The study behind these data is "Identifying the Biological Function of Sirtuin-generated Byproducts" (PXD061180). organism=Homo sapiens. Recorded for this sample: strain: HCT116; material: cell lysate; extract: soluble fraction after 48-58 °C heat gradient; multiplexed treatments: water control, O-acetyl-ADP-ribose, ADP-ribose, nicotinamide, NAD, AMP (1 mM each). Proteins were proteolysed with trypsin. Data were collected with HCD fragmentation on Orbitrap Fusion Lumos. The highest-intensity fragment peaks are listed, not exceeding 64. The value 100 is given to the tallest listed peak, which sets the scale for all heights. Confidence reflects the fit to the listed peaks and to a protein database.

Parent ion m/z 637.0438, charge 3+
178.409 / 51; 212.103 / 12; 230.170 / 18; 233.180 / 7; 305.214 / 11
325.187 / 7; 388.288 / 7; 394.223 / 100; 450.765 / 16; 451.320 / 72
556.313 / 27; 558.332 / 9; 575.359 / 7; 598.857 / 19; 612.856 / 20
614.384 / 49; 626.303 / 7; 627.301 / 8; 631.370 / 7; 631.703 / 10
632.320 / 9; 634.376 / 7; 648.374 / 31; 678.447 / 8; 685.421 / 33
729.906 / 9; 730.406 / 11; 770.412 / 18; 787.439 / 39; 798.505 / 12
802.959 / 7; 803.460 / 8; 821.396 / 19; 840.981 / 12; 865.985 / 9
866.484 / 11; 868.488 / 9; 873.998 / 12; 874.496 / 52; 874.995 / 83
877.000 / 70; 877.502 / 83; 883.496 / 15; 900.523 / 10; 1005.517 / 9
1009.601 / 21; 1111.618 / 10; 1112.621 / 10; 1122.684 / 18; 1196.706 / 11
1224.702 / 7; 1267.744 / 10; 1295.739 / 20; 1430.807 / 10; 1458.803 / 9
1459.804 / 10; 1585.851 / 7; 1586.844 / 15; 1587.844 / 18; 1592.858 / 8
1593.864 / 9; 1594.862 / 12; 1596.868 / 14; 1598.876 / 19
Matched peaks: b4^2 = 394.223, y1 = 451.320, y2 = 614.384, b4 = 787.439, y3 = 685.421, b9^2 = 648.374, b7^2 = 556.313, y6 = 1009.601, b9 = 1295.739, b8^2 = 612.856, y7 = 1122.684, b4-17 = 770.412, b5^2 = 450.765, b5-17 = 883.496, PN internal = 212.103, y4 = 798.505, b10^2 M+1 = 730.406, cleaved tag = 305.214, a8 = 1196.706, precursor-17^3 M+1 = 631.703, a10 = 1430.807, b5 = 900.523, b7 M+1 = 1112.621, a9 = 1267.744, b10 M+1 = 1459.804, b7 = 1111.618, b10 = 1458.803, b10^2 = 729.906, b2-17 = 558.332, b8 = 1224.702, LPN internal = 325.187, b2 = 575.359, precursor-17^3 = 631.370
Potential peptides:
1. (tmtpro)-NRPDLPNLAYK(tmtpro) (confident, 99%)
Elemental formula: C74[13C]14H143N19[15N]4O23; Calculated monoisotopic mass: 1908.1078 Da; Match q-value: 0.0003; Protein match: Palmitoyl-protein thioesterase ABHD10, mitochondrial (ABHD10, Q9NUJ1); Position in protein: 59-69; Cleavage: one end was not made by the enzyme; Stretches of unproven order: N1-R2, P3-D4, P6-N7